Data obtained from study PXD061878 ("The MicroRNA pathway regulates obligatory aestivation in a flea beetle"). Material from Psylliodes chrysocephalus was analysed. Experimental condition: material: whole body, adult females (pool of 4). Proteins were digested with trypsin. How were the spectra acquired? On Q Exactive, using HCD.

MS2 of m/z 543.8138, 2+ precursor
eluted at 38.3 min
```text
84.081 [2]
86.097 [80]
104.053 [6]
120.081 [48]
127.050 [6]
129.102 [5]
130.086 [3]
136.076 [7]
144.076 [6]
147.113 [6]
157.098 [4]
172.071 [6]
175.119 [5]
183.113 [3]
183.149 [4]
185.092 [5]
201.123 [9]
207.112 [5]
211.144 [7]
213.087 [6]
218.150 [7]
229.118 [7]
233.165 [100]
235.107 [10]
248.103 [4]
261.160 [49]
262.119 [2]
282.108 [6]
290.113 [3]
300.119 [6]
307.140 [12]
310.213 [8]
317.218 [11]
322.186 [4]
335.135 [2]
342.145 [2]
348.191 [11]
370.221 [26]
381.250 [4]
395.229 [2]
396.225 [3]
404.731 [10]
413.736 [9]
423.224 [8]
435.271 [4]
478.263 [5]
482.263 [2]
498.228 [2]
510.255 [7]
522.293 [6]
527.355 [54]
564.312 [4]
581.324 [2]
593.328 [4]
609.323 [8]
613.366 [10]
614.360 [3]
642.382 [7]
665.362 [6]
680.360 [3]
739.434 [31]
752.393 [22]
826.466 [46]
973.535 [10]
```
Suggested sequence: IFSPDPIVAK [0.99]
PTMs: none; Formula: C52H83N11O14; Monoisotopic mass: 1085.6121 Da; Cleavages seen: 8 of 9; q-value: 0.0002; Source protein: Large ribosomal subunit protein eL20 (PSYICH_LOCUS14733, A0A9P0D837); Organism: Psylliodes chrysocephalus; Order taken from the database: P6-I7
Fragment matches:
  84.081 Imm-K-NH3
  86.097 Imm-L/I
  120.081 Imm-F
  129.102 y1-H2O
  130.086 y1-NH3
  147.113 y1
  157.098 int SP-CO
  183.149 int PI-CO
  185.092 int SP
  201.123 y2-NH3
  207.112 int FS-CO
  211.144 int PI
  213.087 int PD
  218.150 y2
  233.165 a2
  235.107 int FS
  261.160 b2
  282.108 int SPD-H2O
  300.119 int SPD
  310.213 int PIV
  317.218 y3
  348.191 b3
  370.221 y7++
  381.250 int PIVA
  404.731 y8-H2O++
  413.736 y8++
  423.224 int PDPI
  478.263 y9-H2O++
  522.293 int PDPIV
  527.355 y5
  593.328 int PDPIVA
  642.382 y6
  739.434 y7
  752.393 b7-H2O
  826.466 y8
  973.535 y9